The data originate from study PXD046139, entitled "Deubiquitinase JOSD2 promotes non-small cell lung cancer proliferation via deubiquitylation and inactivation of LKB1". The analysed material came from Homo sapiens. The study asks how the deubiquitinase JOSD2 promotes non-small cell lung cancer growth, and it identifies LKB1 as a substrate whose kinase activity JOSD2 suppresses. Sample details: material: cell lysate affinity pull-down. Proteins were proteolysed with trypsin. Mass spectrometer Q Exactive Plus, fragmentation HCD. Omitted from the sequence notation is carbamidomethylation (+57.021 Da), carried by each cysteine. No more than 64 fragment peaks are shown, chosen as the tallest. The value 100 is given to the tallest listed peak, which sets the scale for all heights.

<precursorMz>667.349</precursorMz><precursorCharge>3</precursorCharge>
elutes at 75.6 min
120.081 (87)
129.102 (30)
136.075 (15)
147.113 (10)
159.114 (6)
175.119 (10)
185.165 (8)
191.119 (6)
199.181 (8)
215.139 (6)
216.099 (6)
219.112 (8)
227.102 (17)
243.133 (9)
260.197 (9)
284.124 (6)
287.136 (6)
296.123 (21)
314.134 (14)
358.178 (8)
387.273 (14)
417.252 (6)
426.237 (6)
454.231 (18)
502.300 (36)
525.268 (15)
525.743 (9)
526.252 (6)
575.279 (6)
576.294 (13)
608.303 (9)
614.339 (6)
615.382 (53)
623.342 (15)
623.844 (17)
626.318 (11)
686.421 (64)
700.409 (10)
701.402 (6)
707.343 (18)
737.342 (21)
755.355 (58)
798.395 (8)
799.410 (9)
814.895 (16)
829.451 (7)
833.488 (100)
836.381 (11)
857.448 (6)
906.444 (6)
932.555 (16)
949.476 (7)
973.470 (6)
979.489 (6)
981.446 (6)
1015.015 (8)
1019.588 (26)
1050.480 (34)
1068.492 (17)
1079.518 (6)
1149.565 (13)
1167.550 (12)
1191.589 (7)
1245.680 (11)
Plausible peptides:
- PADGLATEPESVFALDVLR (99%)
Modifications: none | Monoisotopic mass: 1999.0262 Da | Explained intensity: 71% | Protein match: Surfeit locus protein 6 (SURF6, O75683) | Peptide ends: one end was not made by the enzyme | Order not fixed by the main ion series: P1-D3, G4-L5, P9-E10, V17-L18
Matched peaks:
120.081 (87) (imm F)
129.102 (30) (?)
136.075 (15) (?)
147.113 (10) (?)
159.114 (6) (?)
175.119 (10) (y(1))
185.165 (8) (?)
191.119 (6) (int. FA-CO)
199.181 (8) (?)
215.139 (6) (?)
216.099 (6) (?)
219.112 (8) (int. FA)
227.102 (17) (int. EP)
243.133 (9) (?)
260.197 (9) (?)
284.124 (6) (b(3))
287.136 (6) (?)
296.123 (21) (int. PES-H2O)
314.134 (14) (int. PES)
358.178 (8) (?)
387.273 (14) (y(3))
417.252 (6) (y(7) 2+)
426.237 (6) (a(5))
454.231 (18) (b(5))
502.300 (36) (y(4))
525.268 (15) (b(6))
525.743 (9) (?)
526.252 (6) (?)
575.279 (6) (?)
576.294 (13) (?)
608.303 (9) (b(7)-H2O)
614.339 (6) (y(11)-H2O 2+)
615.382 (53) (y(5))
623.342 (15) (y(11) 2+)
623.844 (17) (y(11) 2+ isotope)
626.318 (11) (b(7))
686.421 (64) (y(6))
700.409 (10) (?)
701.402 (6) (?)
707.343 (18) (?)
737.342 (21) (b(8)-H2O)
755.355 (58) (b(8))
798.395 (8) (?)
799.410 (9) (?)
814.895 (16) (?)
829.451 (7) (?)
833.488 (100) (y(7))
836.381 (11) (?)
857.448 (6) (?)
906.444 (6) (?)
932.555 (16) (y(8))
949.476 (7) (?)
973.470 (6) (?)
979.489 (6) (?)
981.446 (6) (b(10))
1015.015 (8) (?)
1019.588 (26) (y(9))
1050.480 (34) (b(11)-H2O)
1068.492 (17) (b(11))
1079.518 (6) (?)
1149.565 (13) (?)
1167.550 (12) (b(12))
1191.589 (7) (?)
1245.680 (11) (y(11))